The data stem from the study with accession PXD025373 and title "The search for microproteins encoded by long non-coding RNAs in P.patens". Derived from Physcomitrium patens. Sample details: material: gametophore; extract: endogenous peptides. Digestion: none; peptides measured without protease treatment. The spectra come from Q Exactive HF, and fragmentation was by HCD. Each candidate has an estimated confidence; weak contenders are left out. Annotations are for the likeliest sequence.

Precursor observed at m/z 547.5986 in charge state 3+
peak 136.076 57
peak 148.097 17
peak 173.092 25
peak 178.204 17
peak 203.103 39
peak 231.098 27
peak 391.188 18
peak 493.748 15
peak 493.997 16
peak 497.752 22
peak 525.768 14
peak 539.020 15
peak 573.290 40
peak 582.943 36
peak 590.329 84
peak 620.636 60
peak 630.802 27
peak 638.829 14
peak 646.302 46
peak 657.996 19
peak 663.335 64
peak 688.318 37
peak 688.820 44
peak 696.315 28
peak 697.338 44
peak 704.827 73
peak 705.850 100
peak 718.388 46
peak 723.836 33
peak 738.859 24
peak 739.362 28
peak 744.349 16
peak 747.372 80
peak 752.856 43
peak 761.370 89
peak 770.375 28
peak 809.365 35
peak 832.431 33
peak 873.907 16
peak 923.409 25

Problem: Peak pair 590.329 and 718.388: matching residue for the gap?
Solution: Spacing 128.059 -> glutamine (Q), residue mass 128.059.

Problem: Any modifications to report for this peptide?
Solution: No modifications to list.

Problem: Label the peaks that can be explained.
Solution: 590.329 -> y6 | 718.388 -> y7 | 832.431 -> y8 | 705.850 -> y13++ | 770.375 -> y14++ | 231.098 -> b2 | 646.302 -> b6 | 809.365 -> b7 | 923.409 -> b8 | 704.827 -> b13++ | 761.370 -> b14++ | 697.338 -> y13-NH3++ | 696.315 -> b13-NH3++ | 752.856 -> b14-NH3++ | 203.103 -> a2 | 136.076 -> Y immonium

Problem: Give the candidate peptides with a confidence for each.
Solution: TEGRAMYNQGRSGLT
Confidence: confident

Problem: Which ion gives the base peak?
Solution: At m/z 705.850 the ion is y13++, which denotes the last 13 residues (GRAMYNQGRSGLT), charge 2+.

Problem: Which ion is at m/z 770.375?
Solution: mz=770.375; ion=y14++; description=the last 14 residues (EGRAMYNQGRSGLT), charge 2+

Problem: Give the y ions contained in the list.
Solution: y6, y7, y8, y13 and y14.